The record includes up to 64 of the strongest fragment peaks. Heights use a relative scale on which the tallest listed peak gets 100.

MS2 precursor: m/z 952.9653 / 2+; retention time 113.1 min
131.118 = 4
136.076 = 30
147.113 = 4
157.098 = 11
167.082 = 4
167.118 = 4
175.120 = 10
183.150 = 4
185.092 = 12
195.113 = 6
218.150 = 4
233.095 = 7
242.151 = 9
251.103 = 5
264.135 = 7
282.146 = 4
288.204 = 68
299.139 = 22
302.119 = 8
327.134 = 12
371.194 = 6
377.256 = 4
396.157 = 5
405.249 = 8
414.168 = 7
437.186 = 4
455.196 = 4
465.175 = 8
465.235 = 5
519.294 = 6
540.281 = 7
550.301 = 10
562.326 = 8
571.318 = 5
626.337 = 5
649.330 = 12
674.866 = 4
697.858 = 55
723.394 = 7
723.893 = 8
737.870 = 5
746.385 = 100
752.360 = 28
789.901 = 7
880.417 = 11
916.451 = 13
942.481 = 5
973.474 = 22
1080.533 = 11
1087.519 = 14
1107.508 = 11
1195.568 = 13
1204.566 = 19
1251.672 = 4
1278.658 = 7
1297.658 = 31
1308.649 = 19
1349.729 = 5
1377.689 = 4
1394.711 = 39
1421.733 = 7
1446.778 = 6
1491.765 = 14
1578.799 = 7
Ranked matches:
  YYSPPPINGPGPDFDLR: 0.99
Modified residues: none | Precursor mass error: +2.9 ppm | Intensity explained: 68% | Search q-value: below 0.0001 | From protein: Decapping and exoribonuclease protein (Dxo, O70348) | Position in protein: 69-85 | Neutral mass: 1903.916 Da | Order taken from the database: P6-I7, P10-D13, F14-D15
Fragment matches:
y(1)	175.120
y(2)	288.204
y(4)	550.301
y(8)	916.451
y(9)	973.474
y(10)	1087.519
y(12)	1297.658
y(12)²⁺	649.330
y(13)	1394.711
y(13)²⁺	697.858
y(14)	1491.765
y(14)²⁺	746.385
y(15)	1578.799
y(15)²⁺	789.901
b(2)	327.134
b(3)	414.168
y(13)-NH3	1377.689
y(14)-NH3²⁺	737.870
b(3)-H2O	396.157
a(2)	299.139
internal-SP-CO	157.098
internal-SP-H2O	167.082
internal-PP-CO	167.118
internal-SP	185.092
internal-PP	195.113
internal-YS	251.103
internal-SPP-H2O	264.135
internal-SPP	282.146
internal-PPPI	405.249
internal-PPPIN	519.294
imm Y	136.076

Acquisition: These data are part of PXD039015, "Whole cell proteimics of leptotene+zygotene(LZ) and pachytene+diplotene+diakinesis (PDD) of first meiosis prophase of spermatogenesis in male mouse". This sample is of Mus musculus origin. enzyme=trypsin. Mass spectrometer: Q Exactive Plus. Fragmentation method: HCD.